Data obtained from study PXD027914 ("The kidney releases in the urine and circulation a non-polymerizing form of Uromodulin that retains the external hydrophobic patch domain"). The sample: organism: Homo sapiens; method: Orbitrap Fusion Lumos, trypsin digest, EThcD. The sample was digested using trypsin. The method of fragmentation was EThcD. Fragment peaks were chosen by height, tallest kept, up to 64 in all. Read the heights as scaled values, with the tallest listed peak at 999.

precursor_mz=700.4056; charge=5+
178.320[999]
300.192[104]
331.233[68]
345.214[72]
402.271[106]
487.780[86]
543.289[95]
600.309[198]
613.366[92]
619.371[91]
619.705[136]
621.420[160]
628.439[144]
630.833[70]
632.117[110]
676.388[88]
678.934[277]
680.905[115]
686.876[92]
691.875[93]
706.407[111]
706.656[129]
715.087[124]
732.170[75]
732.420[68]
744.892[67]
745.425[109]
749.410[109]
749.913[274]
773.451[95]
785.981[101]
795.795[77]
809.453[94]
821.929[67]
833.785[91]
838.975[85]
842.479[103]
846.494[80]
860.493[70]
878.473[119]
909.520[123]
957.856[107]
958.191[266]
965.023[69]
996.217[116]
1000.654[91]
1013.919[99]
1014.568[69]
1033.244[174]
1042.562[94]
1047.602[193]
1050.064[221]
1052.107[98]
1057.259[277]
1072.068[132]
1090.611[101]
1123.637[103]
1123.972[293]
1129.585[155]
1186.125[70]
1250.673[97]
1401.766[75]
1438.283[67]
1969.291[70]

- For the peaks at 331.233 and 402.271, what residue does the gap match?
  The separation is 71.038, consistent with alanine (A) at residue mass 71.037.

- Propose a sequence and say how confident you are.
  LVTAIIKPFKLDDVRESLSEIGVQGITVTEVK, 0.99

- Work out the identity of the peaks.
  676.388,y6
846.494,y8
487.780,y9++
773.451,z7
965.023,z18++
1072.068,z20++
1129.585,z21++
1186.125,z22++
833.785,z23+++
957.856,z26+++
1033.244,z28+++
331.233,c3
402.271,c4
628.439,c6
1000.654,c9
621.420,c11++
678.934,c12++
785.981,c14++
619.371,c16+++
715.087,c19+++
795.795,c21+++
909.520,c25+++
1013.919,c28+++
1047.602,c29+++
1090.611,c30+++
1123.637,c31+++
613.366,y12-H2O++
619.705,c16+++ 13C
958.191,z26+++ 13C
1123.972,c31+++ 13C

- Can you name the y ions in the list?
  y6, y8 and y9.

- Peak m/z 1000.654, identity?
  For m/z 1000.654, the assignment is c9: the first 9 residues (LVTAIIKPF), charge 1+.